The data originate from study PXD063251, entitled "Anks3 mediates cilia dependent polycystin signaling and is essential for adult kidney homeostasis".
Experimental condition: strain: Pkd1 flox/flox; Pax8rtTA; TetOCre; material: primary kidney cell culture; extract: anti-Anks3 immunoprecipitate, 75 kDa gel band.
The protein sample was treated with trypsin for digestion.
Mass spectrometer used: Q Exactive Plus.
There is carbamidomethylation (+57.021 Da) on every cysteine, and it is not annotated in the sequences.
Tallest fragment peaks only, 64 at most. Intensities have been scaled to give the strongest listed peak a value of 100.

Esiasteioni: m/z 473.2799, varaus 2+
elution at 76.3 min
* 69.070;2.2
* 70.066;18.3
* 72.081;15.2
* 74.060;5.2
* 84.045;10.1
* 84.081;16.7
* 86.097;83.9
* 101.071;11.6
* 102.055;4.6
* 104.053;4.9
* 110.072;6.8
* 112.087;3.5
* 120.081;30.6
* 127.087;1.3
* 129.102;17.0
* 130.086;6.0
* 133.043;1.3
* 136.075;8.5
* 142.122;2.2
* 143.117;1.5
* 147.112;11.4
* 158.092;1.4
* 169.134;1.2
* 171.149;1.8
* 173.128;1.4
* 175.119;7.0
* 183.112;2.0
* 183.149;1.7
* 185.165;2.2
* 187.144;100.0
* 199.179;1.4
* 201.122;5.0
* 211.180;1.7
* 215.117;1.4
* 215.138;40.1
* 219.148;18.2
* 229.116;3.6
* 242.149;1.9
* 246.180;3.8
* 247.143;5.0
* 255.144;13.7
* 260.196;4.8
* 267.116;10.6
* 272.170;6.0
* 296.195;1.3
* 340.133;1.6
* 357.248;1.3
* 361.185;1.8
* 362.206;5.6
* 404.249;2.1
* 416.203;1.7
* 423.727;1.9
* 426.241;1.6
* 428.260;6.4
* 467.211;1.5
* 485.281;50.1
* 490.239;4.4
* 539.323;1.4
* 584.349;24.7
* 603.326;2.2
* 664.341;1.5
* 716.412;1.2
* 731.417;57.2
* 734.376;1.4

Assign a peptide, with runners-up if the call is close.
TIFVGGVPR (99%)

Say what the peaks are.
imm(P)	70.066
imm(V)	72.081
a_1	74.060
imm(L/I)	86.097
imm(R-17)	112.087
imm(F)	120.081
y_1-17	158.092
y_1	175.119
a_2	187.144
b_2	215.138
internal FV-28	219.148
internal FV	247.143
y_2-17	255.144
y_2	272.170
internal FVGG	361.185
b_3	362.206
y_4	428.260
y_5	485.281
y_6	584.349
y_7	731.417

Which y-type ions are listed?
y1, y2, y4, y5, y6 and y7.